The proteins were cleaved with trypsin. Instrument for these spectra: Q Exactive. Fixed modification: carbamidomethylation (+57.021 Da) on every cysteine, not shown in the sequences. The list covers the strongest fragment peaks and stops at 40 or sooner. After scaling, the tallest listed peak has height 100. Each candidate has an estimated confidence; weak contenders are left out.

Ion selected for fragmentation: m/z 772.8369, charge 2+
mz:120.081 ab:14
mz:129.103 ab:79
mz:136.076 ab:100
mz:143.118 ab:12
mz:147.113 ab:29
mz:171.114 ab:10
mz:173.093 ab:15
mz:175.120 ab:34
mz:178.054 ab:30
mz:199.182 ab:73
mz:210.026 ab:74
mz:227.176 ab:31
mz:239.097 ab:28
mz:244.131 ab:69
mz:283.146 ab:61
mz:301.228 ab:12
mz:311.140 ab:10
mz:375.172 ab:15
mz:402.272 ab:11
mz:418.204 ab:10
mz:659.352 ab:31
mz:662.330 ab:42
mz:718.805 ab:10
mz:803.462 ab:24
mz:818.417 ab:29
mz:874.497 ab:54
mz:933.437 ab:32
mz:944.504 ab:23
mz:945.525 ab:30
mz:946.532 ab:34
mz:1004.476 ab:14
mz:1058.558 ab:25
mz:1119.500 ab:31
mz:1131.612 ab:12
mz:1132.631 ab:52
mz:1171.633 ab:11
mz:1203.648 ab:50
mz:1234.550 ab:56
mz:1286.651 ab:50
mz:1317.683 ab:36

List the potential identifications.
YFDDADGVMIENR (prob. 99%)

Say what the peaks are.
120.08 immonium F | 136.08 immonium Y | 175.12 y1 | 283.15 a2 | 311.14 b2 | 418.20 y3 | 662.33 y5 | 818.42 y7 | 933.44 y8 | 1004.48 y9 | 1119.50 y10 | 1234.55 y11

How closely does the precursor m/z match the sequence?
Error -1.3 ppm vs. calculated m/z 772.8379.

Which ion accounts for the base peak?
That's immonium Y at m/z 136.076, in other words the immonium ion of tyrosine.